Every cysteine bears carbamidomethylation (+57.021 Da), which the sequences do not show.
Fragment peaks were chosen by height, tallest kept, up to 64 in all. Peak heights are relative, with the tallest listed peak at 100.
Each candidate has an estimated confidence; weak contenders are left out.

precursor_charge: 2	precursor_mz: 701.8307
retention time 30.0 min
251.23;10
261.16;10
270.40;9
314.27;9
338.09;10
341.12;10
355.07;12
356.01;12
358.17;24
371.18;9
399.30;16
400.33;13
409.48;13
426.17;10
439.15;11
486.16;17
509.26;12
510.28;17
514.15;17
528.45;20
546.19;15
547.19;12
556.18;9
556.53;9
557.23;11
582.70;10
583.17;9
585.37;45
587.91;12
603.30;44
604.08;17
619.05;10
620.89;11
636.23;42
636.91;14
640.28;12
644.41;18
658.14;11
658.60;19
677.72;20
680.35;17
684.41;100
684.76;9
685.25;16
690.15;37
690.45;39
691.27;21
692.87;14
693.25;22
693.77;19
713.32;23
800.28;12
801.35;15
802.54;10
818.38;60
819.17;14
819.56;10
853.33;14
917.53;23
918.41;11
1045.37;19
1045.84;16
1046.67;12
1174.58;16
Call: MPEQVQSGPSTGGK
Assignment confidence: 0.99
Mods: none; Chemical formula: C57H95N17O22S; Calculated monoisotopic mass: 1401.6558 Da; Explained intensity: 39%; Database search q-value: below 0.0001; Protein's organism: Prymnesium parvum; Observed mass: 1401.647 Da
Peak annotations:
251.23;10 "?"
261.16;10 "y3"
270.40;9 "?"
314.27;9 "?"
338.09;10 "?"
341.12;10 "?"
355.07;12 "?"
356.01;12 "?"
358.17;24 "b3"
371.18;9 "?"
399.30;16 "?"
400.33;13 "?"
409.48;13 "?"
426.17;10 "?"
439.15;11 "?"
486.16;17 "b4"
509.26;12 "?"
510.28;17 "?"
514.15;17 "?"
528.45;20 "?"
546.19;15 "y6"
547.19;12 "?"
556.18;9 "?"
556.53;9 "?"
557.23;11 "a5"
582.70;10 "?"
583.17;9 "?"
585.37;45 "b5"
587.91;12 "y12^2"
603.30;44 "y7"
604.08;17 "?"
619.05;10 "?"
620.89;11 "?"
636.23;42 "y13^2"
636.91;14 "?"
640.28;12 "?"
644.41;18 "?"
658.14;11 "?"
658.60;19 "?"
677.72;20 "?"
680.35;17 "?"
684.41;100 "?"
684.76;9 "?"
685.25;16 "?"
690.15;37 "?"
690.45;39 "y8"
691.27;21 "y8 M+1"
692.87;14 "parent-H2O^2"
693.25;22 "?"
693.77;19 "?"
713.32;23 "b6"
800.28;12 "b7"
801.35;15 "y9-NH3"
802.54;10 "?"
818.38;60 "y9"
819.17;14 "?"
819.56;10 "?"
853.33;14 "?"
917.53;23 "y10"
918.41;11 "y10 M+1"
1045.37;19 "?"
1045.84;16 "?"
1046.67;12 "?"
1174.58;16 "y12"

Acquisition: Species: Prymnesium parvum. The sample: strain: 12B1; material: lyophilized cell pellet; extract: tryptic peptides (urea/SDS lysate). The proteins had been digested by trypsin. The spectra come from Orbitrap Fusion, and fragmentation was by CID. The fragment scans are low resolution (about ±0.5 m/z).